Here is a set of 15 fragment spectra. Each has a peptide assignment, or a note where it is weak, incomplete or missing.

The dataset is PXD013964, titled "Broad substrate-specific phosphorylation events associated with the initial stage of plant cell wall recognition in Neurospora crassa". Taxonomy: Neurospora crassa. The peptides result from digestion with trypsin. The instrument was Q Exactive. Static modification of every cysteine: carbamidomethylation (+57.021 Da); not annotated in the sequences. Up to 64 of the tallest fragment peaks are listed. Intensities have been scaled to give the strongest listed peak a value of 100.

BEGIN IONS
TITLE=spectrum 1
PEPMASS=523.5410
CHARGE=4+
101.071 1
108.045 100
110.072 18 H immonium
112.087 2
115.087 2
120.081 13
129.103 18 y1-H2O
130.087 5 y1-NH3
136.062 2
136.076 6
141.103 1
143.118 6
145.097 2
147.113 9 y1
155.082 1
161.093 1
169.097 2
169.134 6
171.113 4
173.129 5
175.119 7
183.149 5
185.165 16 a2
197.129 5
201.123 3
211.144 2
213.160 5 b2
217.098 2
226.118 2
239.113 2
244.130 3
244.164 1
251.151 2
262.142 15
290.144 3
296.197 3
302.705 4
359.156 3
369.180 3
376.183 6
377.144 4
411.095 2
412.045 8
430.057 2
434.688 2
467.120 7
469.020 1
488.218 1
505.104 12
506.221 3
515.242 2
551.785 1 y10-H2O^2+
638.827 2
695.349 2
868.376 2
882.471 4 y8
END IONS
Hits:
  VIVATSSSLIHTPHTLASEK [60%]
  something else [40%]

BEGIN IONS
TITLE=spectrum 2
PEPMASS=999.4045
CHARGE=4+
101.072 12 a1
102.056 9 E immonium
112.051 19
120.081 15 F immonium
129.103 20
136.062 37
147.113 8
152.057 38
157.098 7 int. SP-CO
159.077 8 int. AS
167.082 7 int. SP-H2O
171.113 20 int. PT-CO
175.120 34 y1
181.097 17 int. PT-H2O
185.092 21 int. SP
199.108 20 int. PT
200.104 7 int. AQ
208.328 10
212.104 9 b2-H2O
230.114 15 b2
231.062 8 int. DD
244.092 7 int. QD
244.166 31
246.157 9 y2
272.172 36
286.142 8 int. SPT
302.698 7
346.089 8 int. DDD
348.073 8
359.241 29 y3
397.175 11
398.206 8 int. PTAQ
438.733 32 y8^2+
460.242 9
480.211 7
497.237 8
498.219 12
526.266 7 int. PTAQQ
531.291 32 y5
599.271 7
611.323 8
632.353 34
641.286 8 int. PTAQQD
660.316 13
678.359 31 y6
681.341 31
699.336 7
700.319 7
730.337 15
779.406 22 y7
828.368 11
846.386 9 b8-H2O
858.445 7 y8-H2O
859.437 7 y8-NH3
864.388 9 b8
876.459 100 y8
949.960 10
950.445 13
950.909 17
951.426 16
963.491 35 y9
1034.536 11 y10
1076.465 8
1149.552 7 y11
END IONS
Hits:
  QTTTTTTEPTAQQDQES[Phospho]NDNNDDDDDASPTFGDLAR [25%]
  QTTTTTTEPT[Phospho]AQQDQESNDNNDDDDDASPTFGDLAR [15%]
  QTTTT[Phospho]TTEPTAQQDQESNDNNDDDDDASPTFGDLAR [10%]
  QTT[Phospho]TTTTEPTAQQDQESNDNNDDDDDASPTFGDLAR [10%]
  something else [40%]
Too few site-determining ions to place the modification firmly.

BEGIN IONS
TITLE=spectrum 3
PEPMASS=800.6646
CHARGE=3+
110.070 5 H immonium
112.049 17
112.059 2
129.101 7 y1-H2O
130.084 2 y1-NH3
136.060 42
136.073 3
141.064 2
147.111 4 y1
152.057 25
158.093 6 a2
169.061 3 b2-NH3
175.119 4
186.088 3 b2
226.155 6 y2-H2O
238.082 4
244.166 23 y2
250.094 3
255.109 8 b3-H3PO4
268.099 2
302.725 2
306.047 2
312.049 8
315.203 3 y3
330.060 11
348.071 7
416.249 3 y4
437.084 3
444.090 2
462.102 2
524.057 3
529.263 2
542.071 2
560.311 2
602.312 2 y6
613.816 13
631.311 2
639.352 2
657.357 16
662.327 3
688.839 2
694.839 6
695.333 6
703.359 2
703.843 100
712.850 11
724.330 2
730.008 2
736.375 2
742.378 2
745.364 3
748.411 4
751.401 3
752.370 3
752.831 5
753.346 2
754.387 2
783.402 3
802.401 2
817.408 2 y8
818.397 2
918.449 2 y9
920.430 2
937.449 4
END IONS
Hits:
  NAS[Phospho]TDALRGS[Phospho]PDHTTNGETAPK [70%]
  NAST[Phospho]DALRGS[Phospho]PDHTTNGETAPK [10%]
  something else [20%]
Too few site-determining ions to place the modification firmly.

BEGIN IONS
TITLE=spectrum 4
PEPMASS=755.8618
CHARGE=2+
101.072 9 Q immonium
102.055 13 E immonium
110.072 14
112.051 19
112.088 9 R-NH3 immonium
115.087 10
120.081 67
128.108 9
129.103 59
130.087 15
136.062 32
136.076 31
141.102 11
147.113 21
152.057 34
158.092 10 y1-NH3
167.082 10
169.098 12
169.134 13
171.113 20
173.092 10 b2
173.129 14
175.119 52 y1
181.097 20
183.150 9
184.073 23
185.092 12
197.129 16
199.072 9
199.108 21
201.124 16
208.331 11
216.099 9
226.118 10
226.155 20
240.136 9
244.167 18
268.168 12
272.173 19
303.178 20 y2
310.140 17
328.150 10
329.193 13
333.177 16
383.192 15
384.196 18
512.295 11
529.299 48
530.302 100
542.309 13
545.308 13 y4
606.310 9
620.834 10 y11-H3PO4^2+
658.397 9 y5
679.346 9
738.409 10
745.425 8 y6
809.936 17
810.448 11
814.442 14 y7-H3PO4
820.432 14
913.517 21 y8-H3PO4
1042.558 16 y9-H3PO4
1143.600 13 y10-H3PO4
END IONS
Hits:
  ATPTEVS[Phospho]SILEQR [98%]

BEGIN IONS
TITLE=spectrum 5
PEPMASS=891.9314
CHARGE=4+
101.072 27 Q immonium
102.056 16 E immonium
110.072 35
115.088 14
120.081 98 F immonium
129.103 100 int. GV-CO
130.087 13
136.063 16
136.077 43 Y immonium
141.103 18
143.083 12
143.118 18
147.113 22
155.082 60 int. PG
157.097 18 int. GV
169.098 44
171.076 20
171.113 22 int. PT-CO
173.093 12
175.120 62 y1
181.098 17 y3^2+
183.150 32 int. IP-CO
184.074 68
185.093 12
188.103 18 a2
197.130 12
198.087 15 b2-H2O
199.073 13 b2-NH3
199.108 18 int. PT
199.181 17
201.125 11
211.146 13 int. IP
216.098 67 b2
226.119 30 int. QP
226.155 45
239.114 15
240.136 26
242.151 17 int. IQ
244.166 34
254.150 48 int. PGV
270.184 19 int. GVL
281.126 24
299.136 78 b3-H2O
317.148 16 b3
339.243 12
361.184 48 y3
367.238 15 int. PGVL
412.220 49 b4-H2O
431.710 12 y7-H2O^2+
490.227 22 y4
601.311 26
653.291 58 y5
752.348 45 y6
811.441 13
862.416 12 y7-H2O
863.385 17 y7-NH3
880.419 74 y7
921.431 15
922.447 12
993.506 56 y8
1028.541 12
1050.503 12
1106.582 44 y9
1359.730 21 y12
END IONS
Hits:
  NTTIPTKKS[Phospho]EVFSTFSDNQPGVLIQVYEGER [35%]
  NTTIPTKKSEVFS[Phospho]TFSDNQPGVLIQVYEGER [15%]
  NTTIPT[Phospho]KKSEVFSTFSDNQPGVLIQVYEGER [10%]
  NTTIPTKKSEVFSTFS[Phospho]DNQPGVLIQVYEGER [10%]
  something else [30%]
Too few site-determining ions to place the modification firmly.

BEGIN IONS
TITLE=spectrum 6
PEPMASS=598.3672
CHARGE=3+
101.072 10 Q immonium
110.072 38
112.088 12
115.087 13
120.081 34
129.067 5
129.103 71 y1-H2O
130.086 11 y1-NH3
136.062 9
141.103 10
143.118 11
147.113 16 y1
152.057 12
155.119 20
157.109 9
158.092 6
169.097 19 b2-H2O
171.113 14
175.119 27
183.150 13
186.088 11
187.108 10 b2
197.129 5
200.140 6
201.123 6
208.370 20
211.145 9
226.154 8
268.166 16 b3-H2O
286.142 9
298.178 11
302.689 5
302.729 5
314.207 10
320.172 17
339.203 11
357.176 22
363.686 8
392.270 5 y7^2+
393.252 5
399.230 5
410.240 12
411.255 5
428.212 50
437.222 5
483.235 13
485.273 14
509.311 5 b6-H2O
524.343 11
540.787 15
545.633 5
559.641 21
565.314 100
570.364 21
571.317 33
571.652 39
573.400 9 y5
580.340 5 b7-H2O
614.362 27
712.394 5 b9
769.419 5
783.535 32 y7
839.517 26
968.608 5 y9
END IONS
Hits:
  VSVLGAAGGIGQPLSLLLK [90%]

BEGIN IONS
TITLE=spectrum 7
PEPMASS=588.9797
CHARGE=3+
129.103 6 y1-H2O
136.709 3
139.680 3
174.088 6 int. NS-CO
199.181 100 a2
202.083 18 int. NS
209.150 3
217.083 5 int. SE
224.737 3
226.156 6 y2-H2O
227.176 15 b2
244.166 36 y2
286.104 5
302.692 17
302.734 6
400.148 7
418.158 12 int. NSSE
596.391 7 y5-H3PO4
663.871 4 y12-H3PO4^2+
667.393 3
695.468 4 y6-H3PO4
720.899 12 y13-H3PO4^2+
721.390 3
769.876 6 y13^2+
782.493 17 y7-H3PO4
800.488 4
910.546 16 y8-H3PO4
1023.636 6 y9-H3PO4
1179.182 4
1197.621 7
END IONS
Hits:
  LINSSEIQSVLRT[Phospho]PK [99%]

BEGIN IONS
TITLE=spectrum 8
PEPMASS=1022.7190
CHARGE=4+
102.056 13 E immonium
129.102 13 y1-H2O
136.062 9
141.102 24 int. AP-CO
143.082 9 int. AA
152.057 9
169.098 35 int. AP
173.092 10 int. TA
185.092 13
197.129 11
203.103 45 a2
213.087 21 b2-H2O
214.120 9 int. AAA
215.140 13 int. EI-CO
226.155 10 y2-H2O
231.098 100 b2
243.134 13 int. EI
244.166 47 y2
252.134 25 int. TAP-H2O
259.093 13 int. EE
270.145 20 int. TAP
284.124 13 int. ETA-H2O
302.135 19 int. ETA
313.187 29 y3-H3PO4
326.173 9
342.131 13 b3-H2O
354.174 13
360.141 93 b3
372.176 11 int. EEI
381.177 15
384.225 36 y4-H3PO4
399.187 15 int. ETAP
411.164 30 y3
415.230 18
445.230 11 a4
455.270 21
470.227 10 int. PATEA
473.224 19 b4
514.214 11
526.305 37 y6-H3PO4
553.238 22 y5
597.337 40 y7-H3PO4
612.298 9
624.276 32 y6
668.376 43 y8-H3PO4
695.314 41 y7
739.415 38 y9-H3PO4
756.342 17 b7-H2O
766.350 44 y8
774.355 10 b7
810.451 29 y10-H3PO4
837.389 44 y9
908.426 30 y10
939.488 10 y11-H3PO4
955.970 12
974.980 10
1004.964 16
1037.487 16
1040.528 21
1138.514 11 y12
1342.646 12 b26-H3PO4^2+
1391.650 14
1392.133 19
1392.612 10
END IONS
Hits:
  TEEIETAPAPEPEAERRPS[Phospho]PAAATAEPATEAAAAAAAS[Phospho]PK [75%]
  TEEIETAPAPEPEAERRPSPAAAT[Phospho]AEPATEAAAAAAAS[Phospho]PK [10%]
  something else [15%]
Too few site-determining ions to place the modification firmly.

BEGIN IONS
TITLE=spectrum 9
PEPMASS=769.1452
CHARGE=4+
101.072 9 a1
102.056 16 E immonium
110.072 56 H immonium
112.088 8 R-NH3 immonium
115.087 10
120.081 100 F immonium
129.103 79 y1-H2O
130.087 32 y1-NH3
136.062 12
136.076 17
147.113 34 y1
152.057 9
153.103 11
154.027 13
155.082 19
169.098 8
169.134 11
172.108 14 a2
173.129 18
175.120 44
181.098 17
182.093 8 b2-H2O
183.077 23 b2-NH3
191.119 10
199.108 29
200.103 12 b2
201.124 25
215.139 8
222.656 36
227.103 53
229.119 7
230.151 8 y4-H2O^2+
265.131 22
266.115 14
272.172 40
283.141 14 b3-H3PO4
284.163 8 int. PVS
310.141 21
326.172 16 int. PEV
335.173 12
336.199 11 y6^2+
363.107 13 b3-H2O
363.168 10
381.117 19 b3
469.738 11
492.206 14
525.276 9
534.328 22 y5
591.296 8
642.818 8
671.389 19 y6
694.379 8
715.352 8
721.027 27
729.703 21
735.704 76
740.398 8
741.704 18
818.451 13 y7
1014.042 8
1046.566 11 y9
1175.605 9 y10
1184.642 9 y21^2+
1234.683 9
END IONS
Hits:
  QAT[Phospho]PEVTTVERPLPVSLEDLFHGTTKK [90%]

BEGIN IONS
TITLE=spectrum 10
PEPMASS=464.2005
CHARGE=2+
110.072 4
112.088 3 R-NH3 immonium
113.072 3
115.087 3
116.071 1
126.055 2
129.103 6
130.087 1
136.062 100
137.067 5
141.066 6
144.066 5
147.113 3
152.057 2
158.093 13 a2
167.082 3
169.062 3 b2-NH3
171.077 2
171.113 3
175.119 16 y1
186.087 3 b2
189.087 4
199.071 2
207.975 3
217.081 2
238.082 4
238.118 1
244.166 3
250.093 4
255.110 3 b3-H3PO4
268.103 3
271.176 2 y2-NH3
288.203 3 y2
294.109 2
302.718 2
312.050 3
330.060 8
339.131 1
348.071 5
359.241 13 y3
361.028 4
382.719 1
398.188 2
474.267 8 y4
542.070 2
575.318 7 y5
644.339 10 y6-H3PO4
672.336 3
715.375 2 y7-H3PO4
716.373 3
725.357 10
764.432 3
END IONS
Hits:
  NAS[Phospho]TDALR [99%]

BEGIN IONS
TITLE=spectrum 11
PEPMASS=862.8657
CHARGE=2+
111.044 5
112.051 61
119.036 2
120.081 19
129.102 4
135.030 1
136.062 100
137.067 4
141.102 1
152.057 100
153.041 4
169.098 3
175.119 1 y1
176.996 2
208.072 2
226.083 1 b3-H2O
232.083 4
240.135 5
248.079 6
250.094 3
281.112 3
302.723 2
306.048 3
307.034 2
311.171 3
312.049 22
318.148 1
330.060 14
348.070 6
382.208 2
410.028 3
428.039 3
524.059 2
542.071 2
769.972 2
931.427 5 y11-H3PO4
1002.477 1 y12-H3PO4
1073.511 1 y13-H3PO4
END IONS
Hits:
  DGAPAAAAAPSGGGGSS[Phospho]STR [15%]
  DGAPAAAAAPSGGGGSSS[Phospho]TR [15%]
  DGAPAAAAAPSGGGGS[Phospho]SSTR [15%]
  DGAPAAAAAPSGGGGSSST[Phospho]R [10%]
  something else [45%]
Too few site-determining ions to place the modification firmly.

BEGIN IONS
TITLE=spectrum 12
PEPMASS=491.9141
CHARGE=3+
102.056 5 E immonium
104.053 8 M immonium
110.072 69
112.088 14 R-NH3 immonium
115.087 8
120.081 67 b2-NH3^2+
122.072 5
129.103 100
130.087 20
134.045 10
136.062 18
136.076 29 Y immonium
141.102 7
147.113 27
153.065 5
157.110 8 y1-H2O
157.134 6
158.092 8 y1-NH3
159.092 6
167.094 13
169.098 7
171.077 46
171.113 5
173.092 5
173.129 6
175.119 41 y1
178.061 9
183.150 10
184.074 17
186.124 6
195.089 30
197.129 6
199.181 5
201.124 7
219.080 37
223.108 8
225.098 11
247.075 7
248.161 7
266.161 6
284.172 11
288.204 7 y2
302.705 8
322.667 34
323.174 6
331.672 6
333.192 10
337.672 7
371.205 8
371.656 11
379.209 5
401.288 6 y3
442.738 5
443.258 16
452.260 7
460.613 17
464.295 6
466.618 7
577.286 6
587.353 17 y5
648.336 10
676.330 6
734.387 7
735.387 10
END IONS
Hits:
  RVSGMY[Phospho]LGEILR [75%]
  RVS[Phospho]GMYLGEILR [15%]
Too few site-determining ions to place the modification firmly.

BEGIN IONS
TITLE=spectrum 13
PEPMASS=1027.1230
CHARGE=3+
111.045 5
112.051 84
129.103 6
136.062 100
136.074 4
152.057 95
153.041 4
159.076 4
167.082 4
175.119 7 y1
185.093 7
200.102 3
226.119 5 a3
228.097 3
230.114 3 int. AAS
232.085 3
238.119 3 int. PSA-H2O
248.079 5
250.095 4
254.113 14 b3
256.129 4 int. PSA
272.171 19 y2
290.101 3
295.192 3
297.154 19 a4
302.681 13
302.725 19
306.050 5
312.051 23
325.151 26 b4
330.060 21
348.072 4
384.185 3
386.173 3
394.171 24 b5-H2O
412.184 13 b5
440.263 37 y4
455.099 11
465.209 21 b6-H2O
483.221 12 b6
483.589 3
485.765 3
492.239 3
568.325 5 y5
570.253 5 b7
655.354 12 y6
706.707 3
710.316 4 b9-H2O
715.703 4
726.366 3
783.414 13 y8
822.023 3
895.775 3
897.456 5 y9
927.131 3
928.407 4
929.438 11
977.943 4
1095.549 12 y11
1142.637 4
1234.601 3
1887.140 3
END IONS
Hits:
  [Gln->pyro-Glu]-QAAASASSATTQAATPSASSSS[Phospho]PTNGASQPAPR [50%]
  [Gln->pyro-Glu]-QAAASASSATTQAATPSASSS[Phospho]SPTNGASQPAPR [10%]
  [Gln->pyro-Glu]-QAAASASSATTQAAT[Phospho]PSASSSSPTNGASQPAPR [10%]
  [Gln->pyro-Glu]-QAAASASSATTQAATPSASS[Phospho]SSPTNGASQPAPR [5%]
  something else [25%]
Too few site-determining ions to place the modification firmly.

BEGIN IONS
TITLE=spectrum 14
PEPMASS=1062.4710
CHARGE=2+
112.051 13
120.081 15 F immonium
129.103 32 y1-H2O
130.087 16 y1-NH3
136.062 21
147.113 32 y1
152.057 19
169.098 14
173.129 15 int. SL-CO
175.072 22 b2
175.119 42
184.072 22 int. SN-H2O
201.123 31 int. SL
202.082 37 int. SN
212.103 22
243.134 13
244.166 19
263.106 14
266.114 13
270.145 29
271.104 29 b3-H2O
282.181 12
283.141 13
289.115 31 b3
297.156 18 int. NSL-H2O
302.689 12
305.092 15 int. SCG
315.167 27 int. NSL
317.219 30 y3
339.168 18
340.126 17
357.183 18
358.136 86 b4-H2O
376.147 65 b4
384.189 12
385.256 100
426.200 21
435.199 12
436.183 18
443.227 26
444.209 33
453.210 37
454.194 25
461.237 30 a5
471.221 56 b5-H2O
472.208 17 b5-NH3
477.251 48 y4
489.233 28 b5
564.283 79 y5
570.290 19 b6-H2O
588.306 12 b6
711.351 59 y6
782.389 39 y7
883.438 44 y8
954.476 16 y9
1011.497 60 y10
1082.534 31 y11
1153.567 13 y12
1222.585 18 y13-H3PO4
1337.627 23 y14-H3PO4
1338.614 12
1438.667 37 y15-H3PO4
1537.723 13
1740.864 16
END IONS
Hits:
  SSNSLVTDS[Phospho]AAGATAFSCGLK [95%]

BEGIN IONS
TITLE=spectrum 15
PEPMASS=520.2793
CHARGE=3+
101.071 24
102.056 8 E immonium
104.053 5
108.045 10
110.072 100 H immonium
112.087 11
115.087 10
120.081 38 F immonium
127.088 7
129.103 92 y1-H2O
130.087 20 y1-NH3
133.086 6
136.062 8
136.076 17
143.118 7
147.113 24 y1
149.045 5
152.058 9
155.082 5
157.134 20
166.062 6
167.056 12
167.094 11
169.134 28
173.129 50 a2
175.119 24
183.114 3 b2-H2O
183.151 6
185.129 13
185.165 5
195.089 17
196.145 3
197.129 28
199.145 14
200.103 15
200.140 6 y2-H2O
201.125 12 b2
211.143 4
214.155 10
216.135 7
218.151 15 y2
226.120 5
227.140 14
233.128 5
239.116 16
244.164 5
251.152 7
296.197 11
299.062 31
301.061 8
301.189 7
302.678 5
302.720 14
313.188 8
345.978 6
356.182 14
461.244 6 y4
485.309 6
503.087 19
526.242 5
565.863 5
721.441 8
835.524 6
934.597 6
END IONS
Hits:
  TVSKVDHFLANEAK [90%]